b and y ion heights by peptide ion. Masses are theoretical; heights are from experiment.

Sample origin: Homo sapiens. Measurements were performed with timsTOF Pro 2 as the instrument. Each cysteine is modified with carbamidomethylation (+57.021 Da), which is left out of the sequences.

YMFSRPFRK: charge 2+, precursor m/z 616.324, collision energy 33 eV
295.111 100 b2
547.335 18 y4
685.313 61 b5
929.434 63 b7
937.537 71 y7
1068.577 21 y8

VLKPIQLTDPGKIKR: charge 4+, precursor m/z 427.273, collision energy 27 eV
349.737 100 y6++
416.298 60 y3
544.393 56 y4
578.346 55 y10++
601.414 14 y5
698.467 49 y6
792.534 73 b7

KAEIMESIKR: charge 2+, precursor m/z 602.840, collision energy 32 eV
329.182 87 b3
442.266 14 b4
503.330 49 y4
632.373 100 y5
702.349 14 b6
763.413 61 y6
876.497 67 y7
1005.540 54 y8
1076.577 53 y9

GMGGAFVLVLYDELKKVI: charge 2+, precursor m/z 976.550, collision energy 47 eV
246.091 100 b3
374.149 37 b5
487.360 90 y4
521.218 62 b6
600.444 11 y5
620.286 48 b7
733.370 42 b8
832.439 23 b9
844.514 24 y7
945.523 32 b10
1007.577 47 y8
1120.661 40 y9
1219.730 11 y10
1332.814 12 y11
1431.882 12 y12

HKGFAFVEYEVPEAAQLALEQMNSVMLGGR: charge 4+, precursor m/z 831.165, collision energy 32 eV
289.162 35 y3
323.183 23 b3
360.197 45 y7++
402.246 55 y4
417.219 56 y8++
458.737 13 b8++
482.739 47 y9++
533.286 53 y5
540.269 100 b9++
604.790 71 b10++
611.289 55 y11++
632.355 78 y6
654.325 36 b11++
719.387 14 y7
767.372 12 b13++
833.430 43 y8
838.409 57 b15++
902.439 30 b16++
958.981 33 b17++
959.480 33 y18++
964.470 50 y9
994.499 65 b18++
1008.006 26 y19++
1051.041 30 b19++
1092.529 31 y10
1115.563 70 b20++
1179.592 38 b21++
1208.573 12 b10
1221.571 27 y11
1307.642 59 b11
1395.184 26 b25++
1405.693 15 y13

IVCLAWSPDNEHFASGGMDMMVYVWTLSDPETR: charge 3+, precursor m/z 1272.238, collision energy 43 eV
276.167 69 y2
486.274 13 b4
502.262 100 y4
557.312 56 b5
617.289 83 y5
683.836 69 y11++
704.321 53 y6
743.391 30 b6
817.405 23 y7
830.423 22 b7
918.453 56 y8
1104.532 39 y9
1175.492 23 b21++
1203.600 34 y10
1225.026 68 b22++
1265.564 23 y22++
1306.557 26 b23++
1356.092 47 b24++
1444.620 23 y25++
1449.131 15 b25++
1493.146 11 y26++
1499.655 12 b26++
1536.662 22 y27++
1629.702 26 y28++
1665.220 48 y29++

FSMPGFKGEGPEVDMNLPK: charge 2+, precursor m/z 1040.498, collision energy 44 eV
357.250 31 y3
463.201 100 b4
471.293 59 y4
602.333 59 y5
667.291 79 b6
717.360 33 y6
981.450 36 b9
1038.471 28 b10
1042.524 60 y9
1099.545 68 y10
1285.609 28 y12
1413.704 28 y13
1478.662 25 b14

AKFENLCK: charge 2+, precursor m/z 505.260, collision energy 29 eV
307.143 100 y2
347.208 61 b3
420.228 12 y3
476.250 54 b4
534.270 100 y4
663.313 53 y5
703.377 13 b6
810.381 36 y6
863.408 35 b7

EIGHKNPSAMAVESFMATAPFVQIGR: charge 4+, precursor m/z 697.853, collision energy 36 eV
345.224 31 y3
360.214 31 y6++
408.740 46 y7++
467.741 23 b9++
473.283 55 y4
533.261 33 b10++
565.309 9 b5
568.779 24 b11++
572.352 67 y5
618.314 73 b12++
679.352 9 b6
719.420 42 y6
726.351 9 b14++
799.885 51 b15++
816.473 100 y7
863.437 23 b8
887.510 32 y8
900.924 11 b17++
988.557 29 y9
1059.595 34 y10
1136.552 39 b11
1235.620 31 b12

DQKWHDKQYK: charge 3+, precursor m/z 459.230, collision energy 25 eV
279.637 52 b4++
310.176 57 y2
348.167 100 b5++
405.680 36 b6++
409.711 23 y6++
438.235 27 y3
469.728 51 b7++
502.751 11 y7++
566.330 64 y4
566.799 26 y8++
630.828 57 y9++
681.357 53 y5
695.326 46 b5
818.416 13 y6

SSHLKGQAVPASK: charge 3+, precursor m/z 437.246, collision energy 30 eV
234.145 98 y2
312.130 53 b3
402.235 29 y4
425.214 45 b4
572.340 47 y6
738.389 20 b7
757.420 41 y8
809.426 100 b8

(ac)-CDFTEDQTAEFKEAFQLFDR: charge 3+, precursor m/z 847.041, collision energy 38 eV
203.048 68 b1
318.075 100 b2
437.214 33 y3
465.144 35 b3
550.298 35 y4
566.192 48 b4
577.304 17 y9++
650.838 20 y10++
678.357 66 y5
695.234 8 b5
715.359 55 y11++
750.878 49 y12++
801.402 53 y13++
825.425 20 y6
896.462 27 y7
922.944 40 y15++
938.320 9 b7
987.466 56 y16++
1025.505 16 y8
1037.990 52 y17++
1039.367 18 b8
1111.524 65 y18++
1153.600 17 y9
1169.037 75 y19++
1300.668 31 y10
1429.711 9 y11

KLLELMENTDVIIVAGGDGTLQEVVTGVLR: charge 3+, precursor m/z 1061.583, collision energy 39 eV
242.186 64 b2
288.203 100 y2
444.293 25 y4
484.313 32 b4
545.341 58 y5
597.397 25 b5
636.370 45 y12++
643.837 22 b11++
644.409 13 y6
693.883 22 y13++
700.379 24 b12++
743.477 22 y7
750.904 51 y15++
756.921 30 b13++
786.423 28 y16++
806.455 23 b14++
841.974 33 b15++
870.484 23 b16++
872.520 45 y8
898.995 22 b17++
1000.579 34 y9
1035.543 24 b20++
1072.571 12 b9
1113.663 65 y10
1156.114 47 b22++
1187.598 48 b10
1220.636 62 b23++
1270.170 45 b24++
1271.732 28 y12
1286.666 48 b11
1319.704 12 b25++
1399.750 50 b12
1500.802 22 y15
1512.834 41 b13
1571.839 11 y16
1682.940 25 b15

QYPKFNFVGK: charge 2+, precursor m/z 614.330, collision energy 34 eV
564.314 74 y5
664.345 100 b5
711.382 40 y6
839.477 37 y7
936.530 15 y8
1099.594 17 y9